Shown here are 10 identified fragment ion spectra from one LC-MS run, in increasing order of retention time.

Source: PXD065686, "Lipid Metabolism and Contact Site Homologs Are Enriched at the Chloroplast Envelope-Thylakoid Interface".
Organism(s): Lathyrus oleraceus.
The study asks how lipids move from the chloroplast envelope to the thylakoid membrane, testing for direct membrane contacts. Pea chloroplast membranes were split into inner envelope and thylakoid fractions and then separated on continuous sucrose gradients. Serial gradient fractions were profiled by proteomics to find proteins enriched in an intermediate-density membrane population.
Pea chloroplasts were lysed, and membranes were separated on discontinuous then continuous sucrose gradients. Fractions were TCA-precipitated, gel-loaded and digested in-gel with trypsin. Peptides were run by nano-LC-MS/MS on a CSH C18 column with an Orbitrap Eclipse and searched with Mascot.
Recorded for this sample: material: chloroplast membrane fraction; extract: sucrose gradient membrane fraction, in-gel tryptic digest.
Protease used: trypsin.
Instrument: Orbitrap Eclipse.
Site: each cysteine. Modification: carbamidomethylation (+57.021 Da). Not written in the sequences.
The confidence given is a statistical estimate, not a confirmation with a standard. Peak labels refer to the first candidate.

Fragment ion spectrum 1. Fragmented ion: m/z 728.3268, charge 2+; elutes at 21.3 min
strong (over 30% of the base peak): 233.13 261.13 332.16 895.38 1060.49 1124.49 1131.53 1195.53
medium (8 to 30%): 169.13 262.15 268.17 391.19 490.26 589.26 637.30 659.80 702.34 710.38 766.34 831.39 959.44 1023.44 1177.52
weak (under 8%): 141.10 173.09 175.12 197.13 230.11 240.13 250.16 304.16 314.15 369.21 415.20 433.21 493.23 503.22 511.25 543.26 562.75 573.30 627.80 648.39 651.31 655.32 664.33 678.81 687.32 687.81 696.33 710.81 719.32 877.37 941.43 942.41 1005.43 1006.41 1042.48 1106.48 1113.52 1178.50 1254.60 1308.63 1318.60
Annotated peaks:
* 175.12 = y1 +R
* 262.15 = y2 +S
* 391.19 = y3 +E
* 490.26 = y4 +V
* 637.30 = y5 +M(+15.99)
* 766.34 = y6 +E
* 895.38 = y7 +E
* 1023.44 = y8 +Q
* 1124.49 = y9 +T
* 562.75 = y9++
* 1195.53 = y10 +A
* 261.13 = b2 +M(+15.99)I
* 332.16 = b3 +A
* 433.21 = b4 +T
* 573.30 = y5-CH4SO
* 702.34 = y6-CH4SO
* 831.39 = y7-CH4SO
* 877.37 = y7-H2O
* 959.44 = y8-CH4SO
* 1005.43 = y8-H2O
* 1006.41 = y8-NH3
* 503.22 = y8-H2O++
* 1060.49 = y9-CH4SO
* 1106.48 = y9-H2O
* 1131.53 = y10-CH4SO
* 1177.52 = y10-H2O
* 1178.50 = y10-NH3
* 589.26 = y10-H2O++
* 197.13 = b2-CH4SO
* 268.17 = b3-CH4SO
* 314.15 = b3-H2O
* 369.21 = b4-CH4SO
* 415.20 = b4-H2O
* 543.26 = b5-H2O
* 233.13 = a2
* 696.33 = precursor-CH4SO++
* 719.32 = precursor-H2O++
* 173.09 = internal AT
* 230.11 = internal TQ
Candidate peptides:
1. M(+15.99)IATQEEM(+15.99)VESR - 0.99
Modified residues: oxidation on M1 and oxidation on M8
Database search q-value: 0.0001
Protein: NADH dehydrogenase [ubiquinone] 1 beta subcomplex subunit 7 (KIW84_066230, A0A9D5A8C7)
Order taken from the database: M1-I2

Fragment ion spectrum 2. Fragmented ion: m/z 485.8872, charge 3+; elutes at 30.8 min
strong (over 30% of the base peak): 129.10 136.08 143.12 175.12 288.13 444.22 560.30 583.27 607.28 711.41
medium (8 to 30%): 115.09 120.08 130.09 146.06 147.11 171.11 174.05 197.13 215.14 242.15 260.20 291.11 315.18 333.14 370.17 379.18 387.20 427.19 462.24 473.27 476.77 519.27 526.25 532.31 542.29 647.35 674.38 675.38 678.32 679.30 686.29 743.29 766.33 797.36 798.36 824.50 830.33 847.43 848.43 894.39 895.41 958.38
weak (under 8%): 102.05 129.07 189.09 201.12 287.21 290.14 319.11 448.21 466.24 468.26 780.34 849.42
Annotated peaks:
* 175.12 = y1 +R
* 379.18 = y3 +GM(+15.99)
* 526.25 = y4 +F
* 583.27 = y5 +G
* 743.29 = y6 +C
* 830.33 = y7 +S
* 958.38 = y9 +GA
* 171.11 = b2 +GI
* 242.15 = b3 +A
* 315.18 = y3-CH4SO
* 519.27 = y5-CH4SO
* 679.30 = y6-CH4SO
* 766.33 = y7-CH4SO
* 894.39 = y9-CH4SO
* 143.12 = a2
* 319.11 = internal ASC
* 120.08 = imm. F
Candidate peptides:
1. GIAAGQGASCGFGM(+15.99)R - 0.99
Modified residues: oxidation on M14
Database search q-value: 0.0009
Protein: Large ribosomal subunit protein uL15c (RPL15, P31165)
Order taken from the database: G1-I2, A4-Q6, G7-A8, G13-M14

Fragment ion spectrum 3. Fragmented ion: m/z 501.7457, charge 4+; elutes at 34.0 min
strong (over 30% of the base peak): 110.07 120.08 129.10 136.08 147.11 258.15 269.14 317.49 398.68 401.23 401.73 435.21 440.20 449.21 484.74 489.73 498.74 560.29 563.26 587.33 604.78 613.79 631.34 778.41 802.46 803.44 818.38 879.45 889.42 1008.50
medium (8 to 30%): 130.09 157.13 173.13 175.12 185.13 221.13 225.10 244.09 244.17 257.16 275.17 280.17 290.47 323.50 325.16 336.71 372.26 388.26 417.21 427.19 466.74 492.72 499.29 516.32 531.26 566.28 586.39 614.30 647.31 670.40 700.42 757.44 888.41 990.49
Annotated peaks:
* 147.11 = y1 +K
* 275.17 = y2 +Q
* 388.26 = y3 +L
* 516.32 = y4 +Q
* 631.34 = y5 +D
* 778.41 = y6 +F
* 879.45 = y7 +T
* 1008.50 = y8 +E
* 225.10 = b2 +HS
* 325.16 = b7++
* 398.68 = b8++ +M(+15.99)
* 449.21 = b9++ +T
* 498.74 = b10++ +V
* 563.26 = b11++ +E
* 613.79 = b12++ +T
* 129.10 = y1-H2O
* 130.09 = y1-NH3
* 257.16 = y2-H2O
* 258.15 = y2-NH3
* 499.29 = y4-NH3
* 990.49 = y8-H2O
* 440.20 = b9-H2O++
* 489.73 = b10-H2O++
* 604.78 = b12-H2O++
* 244.09 = internal DQ
* 110.07 = imm. H
* 120.08 = imm. F
Candidate peptides:
1. HSGRPGGM(+15.99)TVETFDQLQK - 0.99
Modified residues: oxidation on M8
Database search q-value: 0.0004
Protein: Large ribosomal subunit protein uL13c (KIW84_044098, A0A9D4XGX6)
Order taken from the database: H1-S2, G3-G7

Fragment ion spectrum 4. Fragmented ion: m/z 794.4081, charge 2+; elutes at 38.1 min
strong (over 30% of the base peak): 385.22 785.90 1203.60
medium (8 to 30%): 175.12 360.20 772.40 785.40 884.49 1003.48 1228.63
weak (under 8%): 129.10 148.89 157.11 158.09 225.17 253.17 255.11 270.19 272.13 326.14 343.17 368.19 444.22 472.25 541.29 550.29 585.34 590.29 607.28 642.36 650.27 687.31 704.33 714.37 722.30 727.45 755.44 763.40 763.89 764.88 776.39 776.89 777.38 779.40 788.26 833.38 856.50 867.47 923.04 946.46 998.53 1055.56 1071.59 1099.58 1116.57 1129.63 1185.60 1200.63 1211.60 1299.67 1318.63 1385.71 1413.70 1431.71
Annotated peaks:
* 175.12 = y1 +R
* 360.20 = y3 +AN
* 590.29 = y5 +TE
* 704.33 = y6 +N
* 833.38 = y7 +E
* 946.46 = y8 +L
* 1003.48 = y9 +G
* 1116.57 = y10 +I
* 1203.60 = y11 +S
* 1318.63 = y12 +D
* 1431.71 = y13 +L
* 270.19 = b2 +RL
* 385.22 = b3 +D
* 472.25 = b4 +S
* 585.34 = b5 +I
* 642.36 = b6 +G
* 755.44 = b7 +L
* 884.49 = b8 +E
* 998.53 = b9 +N
* 1099.58 = b10 +T
* 550.29 = b10++
* 1228.63 = b11 +E
* 1299.67 = b12 +A
* 1413.70 = b13 +N
* 157.11 = y1-H2O
* 158.09 = y1-NH3
* 272.13 = y2-NH3
* 343.17 = y3-NH3
* 687.31 = y6-NH3
* 1185.60 = y11-H2O
* 253.17 = b2-NH3
* 368.19 = b3-NH3
* 867.47 = b8-NH3
* 541.29 = b10-H2O++
* 1211.60 = b11-NH3
* 727.45 = a7
* 856.50 = a8
* 1200.63 = a11
* 1385.71 = a13
* 785.40 = precursor-H2O++
* 785.90 = precursor-NH3++
Candidate peptides:
1. RLDSIGLENTEANR - 0.99
Modified residues: none
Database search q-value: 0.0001
Order taken from the database: none

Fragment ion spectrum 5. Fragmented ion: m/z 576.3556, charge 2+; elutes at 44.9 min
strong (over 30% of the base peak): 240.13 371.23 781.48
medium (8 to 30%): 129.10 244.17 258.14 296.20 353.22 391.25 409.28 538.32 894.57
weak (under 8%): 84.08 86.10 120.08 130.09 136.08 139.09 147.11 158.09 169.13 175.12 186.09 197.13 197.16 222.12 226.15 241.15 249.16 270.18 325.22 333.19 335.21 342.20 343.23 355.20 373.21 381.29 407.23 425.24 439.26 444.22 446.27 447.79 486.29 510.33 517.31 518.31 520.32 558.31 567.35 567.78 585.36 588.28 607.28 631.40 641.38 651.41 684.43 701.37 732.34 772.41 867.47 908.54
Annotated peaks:
* 147.11 = y1 +K
* 244.17 = y2 +P
* 373.21 = y3 +E
* 486.29 = y4 +L
* 585.36 = y5 +V
* 684.43 = y6 +V
* 781.48 = y7 +P
* 391.25 = y7++
* 894.57 = y8 +I
* 447.79 = y8++
* 258.14 = b2 +EK
* 371.23 = b3 +I
* 567.35 = b5 +PV
* 908.54 = b8 +VLE
* 129.10 = y1-H2O
* 130.09 = y1-NH3
* 226.15 = y2-H2O
* 355.20 = y3-H2O
* 240.13 = b2-H2O
* 353.22 = b3-H2O
* 343.23 = a3
* 169.13 = internal PV-CO
* 197.13 = internal PV
* 296.20 = internal PVV
* 342.20 = internal VLE
* 409.28 = internal IPVV
* 439.26 = internal VLEP
* 538.32 = internal PVVLE
* 84.08 = imm. K-NH3
* 86.10 = imm. L/I
Candidate peptides:
1. EKIPVVLEPK - 0.99
Modified residues: none
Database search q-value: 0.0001
Protein: Protease Do-like 1 (KIW84_011471, A0A9D5GUQ2)
Order taken from the database: E1-K2

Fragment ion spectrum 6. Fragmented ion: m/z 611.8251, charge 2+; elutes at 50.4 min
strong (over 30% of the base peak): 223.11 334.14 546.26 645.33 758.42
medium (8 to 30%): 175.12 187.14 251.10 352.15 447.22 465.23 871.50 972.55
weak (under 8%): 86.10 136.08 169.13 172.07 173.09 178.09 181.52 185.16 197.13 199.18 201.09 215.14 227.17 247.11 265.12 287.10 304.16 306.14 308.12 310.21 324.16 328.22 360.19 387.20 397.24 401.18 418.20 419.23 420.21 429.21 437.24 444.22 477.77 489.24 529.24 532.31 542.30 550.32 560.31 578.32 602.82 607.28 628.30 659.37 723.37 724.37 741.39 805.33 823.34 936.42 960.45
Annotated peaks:
* 175.12 = y1 +R
* 304.16 = y2 +E
* 418.20 = y3 +N
* 489.24 = y4 +A
* 546.26 = y5 +G
* 645.33 = y6 +V
* 758.42 = y7 +I
* 871.50 = y8 +L
* 972.55 = y9 +T
* 251.10 = b2 +SY
* 352.15 = b3 +T
* 465.23 = b4 +L
* 578.32 = b5 +I
* 401.18 = y3-NH3
* 529.24 = y5-NH3
* 628.30 = y6-NH3
* 741.39 = y7-NH3
* 477.77 = y9-H2O++
* 334.14 = b3-H2O
* 447.22 = b4-H2O
* 560.31 = b5-H2O
* 659.37 = b6-H2O
* 223.11 = a2
* 324.16 = a3
* 437.24 = a4
* 550.32 = a5
* 602.82 = precursor-H2O++
* 187.14 = internal TL-CO
* 197.13 = internal TL-H2O
* 199.18 = internal LI-CO
* 215.14 = internal TL
* 227.17 = internal LI
* 247.11 = internal YT-H2O
* 265.12 = internal YT
* 310.21 = internal TLI-H2O
* 328.22 = internal TLI
* 86.10 = imm. L/I
* 136.08 = imm. Y
Candidate peptides:
1. SYTLIVGANER - 0.99
Modified residues: none
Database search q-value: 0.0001
Protein: PsbP C-terminal domain-containing protein (KIW84_066365, A0A9D4WJD8)
Order taken from the database: S1-Y2

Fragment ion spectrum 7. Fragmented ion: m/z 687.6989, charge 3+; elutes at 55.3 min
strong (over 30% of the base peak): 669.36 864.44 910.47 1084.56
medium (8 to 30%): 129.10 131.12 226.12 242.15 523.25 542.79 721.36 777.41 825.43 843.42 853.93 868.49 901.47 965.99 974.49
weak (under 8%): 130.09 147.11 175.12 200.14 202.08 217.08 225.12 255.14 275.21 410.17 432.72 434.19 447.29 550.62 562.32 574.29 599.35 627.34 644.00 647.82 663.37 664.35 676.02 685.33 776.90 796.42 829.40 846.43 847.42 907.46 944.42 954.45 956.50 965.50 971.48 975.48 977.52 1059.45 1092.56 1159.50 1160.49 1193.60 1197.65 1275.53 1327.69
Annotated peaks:
* 147.11 = y1 +K
* 275.21 = y2 +K
* 447.29 = y4 +TA
* 562.32 = y5 +D
* 663.37 = y6 +T
* 777.41 = y7 +N
* 864.44 = y8 +S
* 432.72 = y8++
* 977.52 = y9 +L
* 1092.56 = y10 +D
* 1193.60 = y11 +T
* 796.42 = y14++ +RLE
* 853.93 = y15++ +D
* 910.47 = y16++ +I
* 974.49 = y17++ +Q
* 242.15 = b2 +LQ
* 868.49 = b7
* 1084.56 = b9 +TD
* 542.79 = b9++
* 1197.65 = b10 +L
* 129.10 = y1-H2O
* 130.09 = y1-NH3
* 846.43 = y8-H2O
* 847.42 = y8-NH3
* 901.47 = y16-H2O++
* 965.50 = y17-H2O++
* 965.99 = y17-NH3++
* 225.12 = b2-NH3
* 200.14 = internal AK
* 202.08 = internal SN
* 217.08 = internal TD
Candidate peptides:
1. LQIDRLETDLSNTDTAKK - 0.99
Modified residues: none
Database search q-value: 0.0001
Protein: MAR-binding filament-like protein 1-1 (KIW84_074473, A0A9D4ZZZ5)
Order taken from the database: R5-E7, T15-A16

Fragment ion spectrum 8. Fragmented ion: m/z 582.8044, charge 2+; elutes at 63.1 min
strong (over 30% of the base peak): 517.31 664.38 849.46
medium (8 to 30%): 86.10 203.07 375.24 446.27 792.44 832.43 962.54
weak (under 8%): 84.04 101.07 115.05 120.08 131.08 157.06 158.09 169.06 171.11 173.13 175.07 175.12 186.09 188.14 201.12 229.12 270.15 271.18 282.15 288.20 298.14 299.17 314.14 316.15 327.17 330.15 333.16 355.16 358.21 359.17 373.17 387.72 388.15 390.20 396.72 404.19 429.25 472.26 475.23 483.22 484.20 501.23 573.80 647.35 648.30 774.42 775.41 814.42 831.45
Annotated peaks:
* 175.12 = y1 +R
* 288.20 = y2 +I
* 375.24 = y3 +S
* 446.27 = y4 +A
* 517.31 = y5 +A
* 664.38 = y6 +F
* 792.44 = y7 +Q
* 396.72 = y7++
* 849.46 = y8 +G
* 962.54 = y9 +I
* 203.07 = b2 +SD
* 316.15 = b3 +I
* 373.17 = b4 +G
* 501.23 = b5 +Q
* 648.30 = b6 +F
* 158.09 = y1-NH3
* 271.18 = y2-NH3
* 358.21 = y3-NH3
* 429.25 = y4-NH3
* 647.35 = y6-NH3
* 774.42 = y7-H2O
* 775.41 = y7-NH3
* 387.72 = y7-H2O++
* 831.45 = y8-H2O
* 832.43 = y8-NH3
* 298.14 = b3-H2O
* 355.16 = b4-H2O
* 483.22 = b5-H2O
* 484.20 = b5-NH3
* 175.07 = a2
* 573.80 = precursor-H2O++
* 171.11 = internal IG
* 173.13 = internal SI-CO
* 186.09 = internal GQ
* 201.12 = internal SI
* 229.12 = internal DI
* 299.17 = internal IGQ
* 333.16 = internal GQF
* 404.19 = internal GQFA
* 84.04 = imm. Q-NH3
* 86.10 = imm. L/I
* 101.07 = imm. Q
* 120.08 = imm. F
Candidate peptides:
1. SDIGQFAASIR - 0.99
Modified residues: none
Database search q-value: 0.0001
Protein: Large ribosomal subunit protein uL6c (KIW84_012907, A0A9D5GXB0)
Order taken from the database: S1-D2

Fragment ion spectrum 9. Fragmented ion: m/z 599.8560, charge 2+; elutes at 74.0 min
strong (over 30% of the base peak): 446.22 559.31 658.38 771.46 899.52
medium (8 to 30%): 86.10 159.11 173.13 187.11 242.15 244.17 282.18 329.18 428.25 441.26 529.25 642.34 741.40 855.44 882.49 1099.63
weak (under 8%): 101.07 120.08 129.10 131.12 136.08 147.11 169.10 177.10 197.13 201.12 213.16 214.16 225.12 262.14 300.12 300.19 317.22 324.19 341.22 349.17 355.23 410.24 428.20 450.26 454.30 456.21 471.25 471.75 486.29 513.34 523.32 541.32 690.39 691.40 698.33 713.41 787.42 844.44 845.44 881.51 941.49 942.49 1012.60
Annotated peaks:
* 147.11 = y1 +K
* 262.14 = y2 +D
* 349.17 = y3 +S
* 446.22 = y4 +P
* 559.31 = y5 +L
* 658.38 = y6 +V
* 771.46 = y7 +I
* 899.52 = y8 +Q
* 450.26 = y8++
* 1012.60 = y9 +I
* 1099.63 = y10 +S
* 187.11 = b2 +VS
* 300.19 = b3 +I
* 428.25 = b4 +Q
* 129.10 = y1-H2O
* 881.51 = y8-H2O
* 882.49 = y8-NH3
* 441.26 = y8-H2O++
* 169.10 = b2-H2O
* 282.18 = b3-H2O
* 410.24 = b4-H2O
* 523.32 = b5-H2O
* 159.11 = a2
* 173.13 = internal SI-CO
* 201.12 = internal SI
* 213.16 = internal IV
* 214.16 = internal IQ-CO
* 242.15 = internal IQ
* 300.12 = internal PSD
* 329.18 = internal SIQ
* 341.22 = internal QIV
* 355.23 = internal IQI
* 454.30 = internal IQIV
* 86.10 = imm. L/I
* 101.07 = imm. Q
Candidate peptides:
1. VSIQIVLPSDK - 0.99
Modified residues: none
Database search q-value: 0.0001
Protein: SOUL heme-binding family protein (KIW84_010657, A0A9D5BA31)
Order taken from the database: none

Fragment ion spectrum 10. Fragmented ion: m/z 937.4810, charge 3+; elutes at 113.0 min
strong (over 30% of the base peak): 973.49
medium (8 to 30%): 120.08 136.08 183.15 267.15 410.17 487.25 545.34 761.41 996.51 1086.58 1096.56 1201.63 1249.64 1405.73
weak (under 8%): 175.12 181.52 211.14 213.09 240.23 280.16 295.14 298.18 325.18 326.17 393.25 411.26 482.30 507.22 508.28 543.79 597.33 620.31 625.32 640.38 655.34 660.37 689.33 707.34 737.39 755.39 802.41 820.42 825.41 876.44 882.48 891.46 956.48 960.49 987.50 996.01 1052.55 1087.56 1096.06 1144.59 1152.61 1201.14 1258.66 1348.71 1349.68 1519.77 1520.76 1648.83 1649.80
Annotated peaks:
* 175.12 = y1 +R
* 545.34 = y4 +KLE
* 660.37 = y5 +D
* 761.41 = y6 +T
* 876.44 = y7 +D
* 973.49 = y8 +P
* 487.25 = y8++
* 1086.58 = y9 +I
* 543.79 = y9++
* 1249.64 = y10 +Y
* 625.32 = y10++
* 1348.71 = y11 +V
* 1405.73 = y12 +G
* 1519.77 = y13 +N
* 1648.83 = y14 +E
* 960.49 = y17++ +GTI
* 996.01 = y18++ +A
* 1052.55 = y19++ +L
* 1096.06 = y20++ +S
* 1152.61 = y21++ +L
* 1201.14 = y22++ +P
* 295.14 = b2 +FF
* 410.17 = b3 +D
* 507.22 = b4 +P
* 620.31 = b5 +L
* 707.34 = b6 +S
* 820.42 = b7 +L
* 891.46 = b8 +A
* 987.50 = y18-NH3++
* 1087.56 = y20-NH3++
* 689.33 = b6-H2O
* 802.41 = b7-H2O
* 1144.59 = b11-H2O
* 267.15 = a2
* 183.15 = internal PL-CO
* 211.14 = internal PL
* 213.09 = internal DP
* 280.16 = internal PLS-H2O
* 298.18 = internal PLS
* 326.17 = internal DPL
* 411.26 = internal PLSL
* 482.30 = internal PLSLA
* 120.08 = imm. F
* 136.08 = imm. Y
* 1096.56 = y20++ isotope
Candidate peptides:
1. FFDPLSLAGTIENGVYIPDTDKLER - 0.99
Modified residues: none
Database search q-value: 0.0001
Order taken from the database: G9-I11, K22-E24